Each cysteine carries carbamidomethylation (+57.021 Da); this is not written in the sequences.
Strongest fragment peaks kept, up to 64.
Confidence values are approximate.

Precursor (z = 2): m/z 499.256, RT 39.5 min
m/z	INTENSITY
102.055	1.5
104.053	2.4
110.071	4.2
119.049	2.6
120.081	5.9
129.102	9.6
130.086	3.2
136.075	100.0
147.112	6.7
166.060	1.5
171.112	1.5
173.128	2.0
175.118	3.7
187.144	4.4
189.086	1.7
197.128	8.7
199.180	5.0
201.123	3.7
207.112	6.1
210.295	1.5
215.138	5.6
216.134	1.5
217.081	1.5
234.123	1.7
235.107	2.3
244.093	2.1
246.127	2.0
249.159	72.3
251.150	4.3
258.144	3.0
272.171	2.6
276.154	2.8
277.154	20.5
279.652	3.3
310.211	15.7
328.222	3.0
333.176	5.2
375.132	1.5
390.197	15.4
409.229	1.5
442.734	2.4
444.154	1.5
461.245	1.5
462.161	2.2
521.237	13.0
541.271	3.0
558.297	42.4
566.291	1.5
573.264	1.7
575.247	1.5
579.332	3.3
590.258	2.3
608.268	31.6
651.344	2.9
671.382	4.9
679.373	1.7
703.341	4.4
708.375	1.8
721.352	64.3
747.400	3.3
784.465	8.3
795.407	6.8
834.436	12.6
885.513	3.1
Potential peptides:
1. YLLSMGGEK (prob. 0.99)
Mods: none
Elemental formula: C44H72N10O14S
Matched intensity: 67%
Cleavages seen: 8 of 8
Protein: NAD(P) transhydrogenase, mitochondrial (LOC116305171, A0A6P8IV90)
Residues the ladder does not order: none
Marked peaks:
ion	m/z
imm E	102.055
imm M	104.053
y1-H2O	129.102
y1-NH3	130.086
imm Y	136.075
y1	147.112
int. LS-CO	173.128
int. LS	201.123
int. GGE	244.093
a2	249.159
y2-H2O	258.144
y2	276.154
b2	277.154
y3	333.176
int. MGGE	375.132
y4	390.197
y5	521.237
y6-H2O	590.258
y6	608.268
y7-H2O	703.341
y7	721.352
y8	834.436

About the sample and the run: Source organism: Actinia fragacea. Digestion: trypsin. The measurements were made on Q Exactive HF.